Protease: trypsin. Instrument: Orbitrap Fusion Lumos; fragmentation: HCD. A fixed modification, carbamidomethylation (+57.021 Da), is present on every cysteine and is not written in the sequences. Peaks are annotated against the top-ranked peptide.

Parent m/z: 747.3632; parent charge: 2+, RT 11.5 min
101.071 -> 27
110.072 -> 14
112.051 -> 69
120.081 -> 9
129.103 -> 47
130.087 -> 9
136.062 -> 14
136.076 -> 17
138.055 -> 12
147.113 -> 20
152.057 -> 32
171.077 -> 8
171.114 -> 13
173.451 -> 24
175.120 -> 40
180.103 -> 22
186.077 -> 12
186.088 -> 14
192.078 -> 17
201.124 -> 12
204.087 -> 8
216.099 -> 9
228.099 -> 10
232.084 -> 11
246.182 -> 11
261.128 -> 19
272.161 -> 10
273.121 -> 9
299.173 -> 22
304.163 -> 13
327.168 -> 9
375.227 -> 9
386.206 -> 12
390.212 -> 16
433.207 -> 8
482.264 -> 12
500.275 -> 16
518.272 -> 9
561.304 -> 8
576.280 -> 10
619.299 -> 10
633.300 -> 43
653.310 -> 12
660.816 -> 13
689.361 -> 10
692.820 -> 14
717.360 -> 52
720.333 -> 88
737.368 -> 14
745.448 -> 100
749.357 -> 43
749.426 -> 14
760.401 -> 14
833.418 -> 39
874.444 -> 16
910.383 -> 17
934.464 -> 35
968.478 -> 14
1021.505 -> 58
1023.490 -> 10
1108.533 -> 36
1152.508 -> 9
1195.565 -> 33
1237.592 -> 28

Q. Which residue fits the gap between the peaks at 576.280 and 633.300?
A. A difference of 57.020 is observed; it matches glycine (G), residue mass 57.021.

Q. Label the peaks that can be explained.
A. y1 175.120; y3 390.212; y5 576.280; y6 633.300; y7 720.333; y8 833.418; y9 934.464; y10 1021.505; y11 1108.533; y12 1195.565; b2 171.114; b3 299.173; b4 386.206; y13-H2O++ 653.310; internal GQS 273.121; immonium Q 101.071

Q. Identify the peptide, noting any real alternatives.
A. LGQSSSTLSGGESQR
Assignment confidence: very high
Other contenders: nothing close

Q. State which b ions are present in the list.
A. b2, b3 and b4.